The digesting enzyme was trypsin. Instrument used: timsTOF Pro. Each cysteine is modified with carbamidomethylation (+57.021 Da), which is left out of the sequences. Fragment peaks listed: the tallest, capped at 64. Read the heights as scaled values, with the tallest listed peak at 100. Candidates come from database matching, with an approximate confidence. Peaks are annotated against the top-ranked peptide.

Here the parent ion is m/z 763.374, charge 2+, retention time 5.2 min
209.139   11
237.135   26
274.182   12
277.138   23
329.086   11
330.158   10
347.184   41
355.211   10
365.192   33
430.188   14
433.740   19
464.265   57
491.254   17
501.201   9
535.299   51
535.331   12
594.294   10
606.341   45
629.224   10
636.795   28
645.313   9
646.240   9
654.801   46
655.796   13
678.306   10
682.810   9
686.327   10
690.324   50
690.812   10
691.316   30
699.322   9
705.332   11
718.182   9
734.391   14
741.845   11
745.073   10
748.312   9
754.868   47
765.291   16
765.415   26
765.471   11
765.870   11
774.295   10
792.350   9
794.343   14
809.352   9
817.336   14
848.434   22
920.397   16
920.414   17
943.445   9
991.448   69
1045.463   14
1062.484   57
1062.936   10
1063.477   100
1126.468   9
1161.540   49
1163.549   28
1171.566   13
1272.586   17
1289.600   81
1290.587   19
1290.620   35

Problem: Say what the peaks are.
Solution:
* 355.211 = y(3)+ +HAK
* 678.306 = y(5)+ +CY
* 792.350 = y(6)+ +N
* 920.397 = y(7)+ +Q
* 991.448 = y(8)+ +A
* 1062.484 = y(9)+ +A
* 1161.540 = y(10)+ +V
* 1289.600 = y(11)+ +Q
* 645.313 = y(11)++
* 237.135 = b(2)+ +HV
* 365.192 = b(3)+ +Q
* 464.265 = b(4)+ +V
* 535.299 = b(5)+ +A
* 606.341 = b(6)+ +A
* 734.391 = b(7)+ +Q
* 848.434 = b(8)+ +N
* 654.801 = b(11)++ +CYH
* 690.324 = b(12)++ +A
* 1045.463 = y(9)-NH3+
* 1272.586 = y(11)-NH3+
* 636.795 = y(11)-NH3++
* 686.327 = y(12)-NH3++
* 347.184 = b(3)-H2O+
* 1290.587 = b(11)-H2O+
* 209.139 = a(2)+
* 754.868 = precursor-NH3++

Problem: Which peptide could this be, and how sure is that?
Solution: HVQVAAQNCYHAK
Posterior probability: 99%

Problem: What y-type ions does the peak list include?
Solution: y3, y5, y6, y7, y8, y9, y10 and y11.

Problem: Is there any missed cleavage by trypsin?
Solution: No, none.

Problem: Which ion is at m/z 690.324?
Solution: m/z 690.324, ion b(12)++, the first 12 residues (HVQVAAQNCYHA), charge 2+.

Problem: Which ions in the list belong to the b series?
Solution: b2, b3, b4, b5, b6, b7, b8, b11 and b12.